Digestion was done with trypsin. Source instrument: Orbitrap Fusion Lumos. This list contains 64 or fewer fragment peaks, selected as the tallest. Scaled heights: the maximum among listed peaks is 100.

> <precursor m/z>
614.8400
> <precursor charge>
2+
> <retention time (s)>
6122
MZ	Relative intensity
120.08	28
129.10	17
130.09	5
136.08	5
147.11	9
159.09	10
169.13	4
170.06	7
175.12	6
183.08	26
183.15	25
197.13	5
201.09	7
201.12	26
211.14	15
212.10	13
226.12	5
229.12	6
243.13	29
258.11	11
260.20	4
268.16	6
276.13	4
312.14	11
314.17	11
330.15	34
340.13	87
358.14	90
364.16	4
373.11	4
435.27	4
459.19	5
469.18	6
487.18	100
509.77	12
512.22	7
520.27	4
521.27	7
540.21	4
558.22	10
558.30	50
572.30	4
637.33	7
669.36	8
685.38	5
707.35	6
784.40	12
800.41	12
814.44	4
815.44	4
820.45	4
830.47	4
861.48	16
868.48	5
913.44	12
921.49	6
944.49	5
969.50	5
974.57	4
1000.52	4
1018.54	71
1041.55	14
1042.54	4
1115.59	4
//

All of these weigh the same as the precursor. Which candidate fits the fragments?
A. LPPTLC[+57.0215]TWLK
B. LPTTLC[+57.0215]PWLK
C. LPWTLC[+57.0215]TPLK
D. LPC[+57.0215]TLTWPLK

A
Matched b and y ion counts: 11 for A, 8 for B, 8 for C and 8 for D.

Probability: 99%
Fragment matches: 147.11 = y1 | 260.20 = y2 | 707.35 = y5 | 820.45 = y6 | 921.49 = y7 | 1018.54 = y8 | 509.77 = y8++ | 1115.59 = y9 | 558.30 = y9++ | 211.14 = b2 | 969.50 = b8 | 129.10 = y1-H2O | 130.09 = y1-NH3 | 1000.52 = y8-H2O | 183.15 = a2 | 159.09 = immonium W